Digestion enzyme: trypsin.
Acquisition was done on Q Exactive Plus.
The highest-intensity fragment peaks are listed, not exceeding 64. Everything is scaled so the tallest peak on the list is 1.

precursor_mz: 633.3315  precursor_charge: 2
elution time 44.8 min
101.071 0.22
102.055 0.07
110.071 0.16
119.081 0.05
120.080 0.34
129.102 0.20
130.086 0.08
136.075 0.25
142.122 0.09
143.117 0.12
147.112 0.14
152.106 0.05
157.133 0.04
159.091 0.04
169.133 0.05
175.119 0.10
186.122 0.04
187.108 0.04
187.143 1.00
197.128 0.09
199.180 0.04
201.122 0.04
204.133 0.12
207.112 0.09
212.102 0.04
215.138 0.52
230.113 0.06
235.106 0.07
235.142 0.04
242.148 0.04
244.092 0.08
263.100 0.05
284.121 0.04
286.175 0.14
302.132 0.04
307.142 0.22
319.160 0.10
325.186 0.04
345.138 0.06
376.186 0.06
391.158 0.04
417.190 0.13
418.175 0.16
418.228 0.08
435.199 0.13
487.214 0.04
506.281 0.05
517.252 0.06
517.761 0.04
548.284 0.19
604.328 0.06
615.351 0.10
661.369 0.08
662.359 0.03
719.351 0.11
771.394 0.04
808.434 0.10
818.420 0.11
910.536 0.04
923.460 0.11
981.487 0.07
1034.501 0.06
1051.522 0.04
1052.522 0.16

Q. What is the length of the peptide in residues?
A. Number of residues: 10.

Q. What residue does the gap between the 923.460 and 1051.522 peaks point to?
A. Observed difference: 128.062. Matching residue: glutamine (Q). Residue mass: 128.059.

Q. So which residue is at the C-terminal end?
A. K, that is, lysine.

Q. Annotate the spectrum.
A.
| m/z | ion |
|---|---|
| 147.112 | y1 +K |
| 307.142 | y2 +C[+57.0215] |
| 435.199 | y3 +Q |
| 548.284 | y4 +I |
| 661.369 | y5 +L |
| 808.434 | y6 +F |
| 923.460 | y7 +D |
| 1051.522 | y8 +Q |
| 215.138 | b2 +LT |
| 129.102 | y1-18 |
| 130.086 | y1-17 |
| 417.190 | y3-18 |
| 418.175 | y3-17 |
| 1034.501 | y8-17 |
| 517.252 | y8-18^2+ |
| 197.128 | b2-18 |
| 325.186 | b3-18 |
| 187.143 | a2 |
| 212.102 | TQ-18 internal |
| 230.113 | TQ internal |
| 235.106 | DF-28 internal |
| 242.148 | IQ internal |
| 244.092 | QD internal |
| 263.100 | DF internal |
| 345.138 | TQD internal |
| 376.186 | DFL internal |
| 391.158 | QDF internal |
| 101.071 | imm. Q |
| 120.080 | imm. F |

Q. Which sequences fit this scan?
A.
- LTQDFLIQC[+57.0215]K 99%

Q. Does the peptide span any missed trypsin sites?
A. Count: 0.